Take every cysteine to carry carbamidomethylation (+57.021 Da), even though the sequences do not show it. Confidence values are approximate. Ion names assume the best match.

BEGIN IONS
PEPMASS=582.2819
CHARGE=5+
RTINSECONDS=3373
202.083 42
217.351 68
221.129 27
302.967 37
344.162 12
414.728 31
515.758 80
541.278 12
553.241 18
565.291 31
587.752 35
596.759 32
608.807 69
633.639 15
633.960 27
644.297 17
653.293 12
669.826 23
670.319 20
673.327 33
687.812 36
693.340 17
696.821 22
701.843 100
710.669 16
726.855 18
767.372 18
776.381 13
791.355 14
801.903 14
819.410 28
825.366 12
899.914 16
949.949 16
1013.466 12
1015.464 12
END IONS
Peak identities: 414.728 = y7(2+), 515.758 = y9(2+), 565.291 = y10(2+), 608.807 = y11(2+), 673.327 = y12(2+), 701.843 = y13(2+), 801.903 = y15(2+), 553.241 = b10(2+), 596.759 = b11(2+), 653.293 = b12(2+), 696.821 = b13(2+), 587.752 = b11-H2O(2+), 644.297 = b12-H2O(2+), 687.812 = b13-H2O(2+)
Hits:
1. WNTHGHVSDASISLGESVSDMAPTRPR (prob. 0.90)
Modifications: none
Elemental formula: C122H191N39O42S
Mass error: +0.1 ppm
Bonds covered: 10 of 26
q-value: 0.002
Source protein: Gamma-tubulin complex component 6 (TUBGCP6, Q96RT7)
Species: Homo sapiens
Neutral mass: 2906.373 Da
Order taken from the database: W1-A10, S19-D20, M21-R27

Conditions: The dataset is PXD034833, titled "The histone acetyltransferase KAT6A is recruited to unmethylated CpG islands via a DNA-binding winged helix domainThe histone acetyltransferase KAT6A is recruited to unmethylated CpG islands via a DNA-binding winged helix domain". Organism: Homo sapiens. Affinity purification–mass spectrometry to identify interaction partners of the histone acetyltransferase KAT6A. FLAG-HA-tagged wild-type KAT6A, a winged helix WH1 KQ-AA DNA-binding mutant and a FLAG-HA-GFP control were stably expressed in HEK293 cells and immunoprecipitated, in biological triplicates. Experimental condition: strain: HEK293; material: cells; extract: FLAG immunoprecipitation. enzyme=trypsin. The mass spectrometer used was Q Exactive HF, with HCD as the fragmentation method.